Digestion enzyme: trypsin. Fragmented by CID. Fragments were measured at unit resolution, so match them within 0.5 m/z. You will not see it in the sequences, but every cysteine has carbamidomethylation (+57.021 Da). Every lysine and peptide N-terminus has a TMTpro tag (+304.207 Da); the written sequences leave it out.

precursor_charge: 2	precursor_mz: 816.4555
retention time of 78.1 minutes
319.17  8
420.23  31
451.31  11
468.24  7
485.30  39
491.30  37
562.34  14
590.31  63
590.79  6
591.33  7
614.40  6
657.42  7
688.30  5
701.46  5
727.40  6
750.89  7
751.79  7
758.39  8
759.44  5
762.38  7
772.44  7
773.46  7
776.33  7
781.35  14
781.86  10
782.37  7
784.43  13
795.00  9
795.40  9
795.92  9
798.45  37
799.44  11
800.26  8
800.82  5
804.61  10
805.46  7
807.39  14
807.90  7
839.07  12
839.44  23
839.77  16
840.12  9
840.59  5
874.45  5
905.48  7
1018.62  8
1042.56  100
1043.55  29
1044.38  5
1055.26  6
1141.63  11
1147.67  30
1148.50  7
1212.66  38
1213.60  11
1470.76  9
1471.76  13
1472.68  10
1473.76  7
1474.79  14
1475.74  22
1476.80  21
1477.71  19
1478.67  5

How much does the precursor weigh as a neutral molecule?
1630.896 Da, which is the difference m/z − 1.00728 multiplied by 2.

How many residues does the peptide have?
Length: 12 residues.

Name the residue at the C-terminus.
The residue is arginine (R).

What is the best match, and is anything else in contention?
- DAVPAFIEPNVR, secure, 99%

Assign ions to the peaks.
b1 420.23
y4-NH3 468.24
y4 485.30
b2 491.30
a3 562.34
b3 590.31
y5 614.40
y6 727.40
b5 758.39
precursor-H2O++ 807.39
y7 874.45
b6 905.48
b7 1018.62
y9 1042.56
y9 M+1 1043.55
y10 1141.63
b8 1147.67
b8 M+1 1148.50
y11 1212.66
y11 M+1 1213.60

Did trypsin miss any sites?
No missed cleavages.

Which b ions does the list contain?
b1, b2, b3, b5, b6, b7 and b8.

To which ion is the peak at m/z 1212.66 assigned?
m/z 1212.66 is labelled y11, which refers to the last 11 residues (AVPAFIEPNVR), charge 1+.